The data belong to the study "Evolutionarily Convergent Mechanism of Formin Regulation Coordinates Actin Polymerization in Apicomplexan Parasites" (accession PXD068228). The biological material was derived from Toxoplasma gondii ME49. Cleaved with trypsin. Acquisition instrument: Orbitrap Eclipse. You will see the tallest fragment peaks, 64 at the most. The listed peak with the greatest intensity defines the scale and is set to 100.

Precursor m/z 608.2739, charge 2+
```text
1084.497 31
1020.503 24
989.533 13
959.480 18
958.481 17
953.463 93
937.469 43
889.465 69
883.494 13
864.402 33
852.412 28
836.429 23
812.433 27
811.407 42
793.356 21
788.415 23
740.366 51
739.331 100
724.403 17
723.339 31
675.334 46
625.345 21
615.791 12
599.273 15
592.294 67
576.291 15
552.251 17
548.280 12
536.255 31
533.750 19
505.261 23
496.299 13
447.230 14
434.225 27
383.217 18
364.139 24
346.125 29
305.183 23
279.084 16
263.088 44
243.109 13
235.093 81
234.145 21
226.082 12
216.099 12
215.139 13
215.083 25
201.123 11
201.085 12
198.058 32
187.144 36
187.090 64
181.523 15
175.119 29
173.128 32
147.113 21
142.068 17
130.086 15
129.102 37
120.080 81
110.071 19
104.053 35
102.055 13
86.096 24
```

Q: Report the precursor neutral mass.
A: Neutral mass = 2 × (m/z − 1.00728) = 1214.533 Da.

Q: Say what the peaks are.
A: 86.10: imm L/I, 102.06: imm E, 104.05: imm M, 129.10: y1-H2O, 130.09: y1-NH3, 147.11: y1, 234.15: y2, 235.09: a2, 263.09: b2, 305.18: y3, 346.13: b3-H2O, 364.14: b3, 434.23: y4, 505.26: y5, 533.75: y10-H2O²⁺, 592.29: y6, 599.27: precursor-H2O²⁺, 675.33: y7-CH4SO, 739.33: y7, 788.42: y8-CH4SO, 852.41: y8, 889.47: y9-CH4SO, 953.46: y9, 1020.50: y10-CH4SO, 1084.50: y10

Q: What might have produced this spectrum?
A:
1. MMTIM(ox)SAEASK: very high
Apparently also in the isolation window: NQTHAPSGAFADELHAR (3+, m/z 607.96): 175.12: y1, 243.11: b2, 383.22: y3, 496.30: y4, 552.25: b5, 625.35: y5, 740.37: y6, 793.36: b8, 811.41: y7, 864.40: b9, 958.48: y8